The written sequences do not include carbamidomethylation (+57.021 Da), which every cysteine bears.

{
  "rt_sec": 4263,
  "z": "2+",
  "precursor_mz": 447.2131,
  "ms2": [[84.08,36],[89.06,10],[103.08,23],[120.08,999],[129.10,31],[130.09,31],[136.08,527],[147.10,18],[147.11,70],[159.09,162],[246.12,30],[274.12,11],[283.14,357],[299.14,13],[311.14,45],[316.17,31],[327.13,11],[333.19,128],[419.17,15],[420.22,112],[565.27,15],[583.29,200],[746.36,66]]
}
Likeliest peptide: FYYSWK
Match confidence: 99%
Other contenders: -
Calculated monoisotopic mass: 892.4119 Da
Mass error: -0.3 ppm
Protein: REST corepressor 1 (RCOR1, Q9UKL0)
What each peak is: 84.08 imm. K-NH3, 120.08 imm. F, 129.10 y1-H2O, 130.09 y1-NH3, 136.08 imm. Y, 147.11 y1, 159.09 imm. W, 246.12 int SW-CO, 274.12 int SW, 283.14 a2, 299.14 int YY-CO, 311.14 b2, 316.17 y2-NH3, 327.13 int YY, 333.19 y2, 420.22 y3, 565.27 y4-H2O, 583.29 y4, 746.36 y5

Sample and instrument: The analysed material came from Homo sapiens. The sample: strain: LoVo. Proteolysis: trypsin. MS/MS fragmentation: HCD.